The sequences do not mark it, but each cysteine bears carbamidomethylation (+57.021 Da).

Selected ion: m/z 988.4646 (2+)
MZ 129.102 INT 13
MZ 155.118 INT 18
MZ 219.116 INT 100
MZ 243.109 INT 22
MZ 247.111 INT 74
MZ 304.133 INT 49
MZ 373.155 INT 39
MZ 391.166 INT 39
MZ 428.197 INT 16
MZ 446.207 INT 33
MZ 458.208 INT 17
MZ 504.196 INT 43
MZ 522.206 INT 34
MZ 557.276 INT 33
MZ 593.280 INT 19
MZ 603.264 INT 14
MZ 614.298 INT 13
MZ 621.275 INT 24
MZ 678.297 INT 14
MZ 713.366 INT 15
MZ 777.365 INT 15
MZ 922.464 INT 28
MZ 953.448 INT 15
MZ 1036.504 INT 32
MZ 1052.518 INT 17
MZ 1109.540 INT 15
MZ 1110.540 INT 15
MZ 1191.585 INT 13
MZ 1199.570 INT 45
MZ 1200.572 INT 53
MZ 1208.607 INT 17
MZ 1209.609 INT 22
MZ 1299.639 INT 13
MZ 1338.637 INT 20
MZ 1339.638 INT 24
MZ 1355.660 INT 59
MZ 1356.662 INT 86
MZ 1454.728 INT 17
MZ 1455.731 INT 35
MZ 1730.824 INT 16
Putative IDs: {"M[Oxidation]VGSMVGVYNGKTFNQVE": "99%"}
Chemical formula: C85H134N22O28S2; Error: -1.7 ppm; Share of listed intensity explained: 78%; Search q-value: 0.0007; Source protein: Small ribosomal subunit protein uS19 (RPS15, P62841); Residues: 89-106; Species: Homo sapiens; Stretches of unproven order: M1-V2, G11-E18
Identified fragments: 922.464 (y8); 1036.504 (y9); 1199.570 (y10); 1355.660 (y12); 1454.728 (y13); 247.111 (b2); 304.133 (b3); 391.166 (b4); 522.206 (b5); 621.275 (b6); 678.297 (b7); 777.365 (b8); 1338.637 (y12-NH3); 373.155 (b4-H2O); 458.208 (b5-CH4SO); 504.196 (b5-H2O); 557.276 (b6-CH4SO); 603.264 (b6-H2O); 614.298 (b7-CH4SO); 713.366 (b8-CH4SO); 219.116 (a2); 593.280 (a6); 243.109 (internal-NQ); 1200.572 (y10 isotope); 1339.638 (y12-NH3 isotope); 1356.662 (y12 isotope)

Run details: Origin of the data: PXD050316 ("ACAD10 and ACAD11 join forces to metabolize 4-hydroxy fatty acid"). The biological material was derived from Homo sapiens. The study examines how ACAD10 and ACAD11 metabolize 4-hydroxy fatty acids and how ACAD10 is internally cleaved during maturation. This dataset contains proteomic analysis of HA-tagged ACAD10 pulled down from HepG2 cells, used to map the internal cleavage site of ACAD10 by searching with trypsin or GluC (semi-specific) digestion settings. HA/SBP-tagged ACAD10 affinity-purified from HepG2 lysate with anti-HA or streptavidin beads; S-Trap digestion with trypsin/LysC; nano-LC reversed-phase C18 gradient; Orbitrap Fusion Lumos DDA with HCD, Orbitrap MS1/MS2; Proteome Discoverer Sequest search. Sample conditions: material: cell lysate affinity pull-down; extract: anti-HA pull-down. Protease for the digest: Glu-C. Instrument used: Orbitrap Fusion Lumos. Fragmentation used: HCD.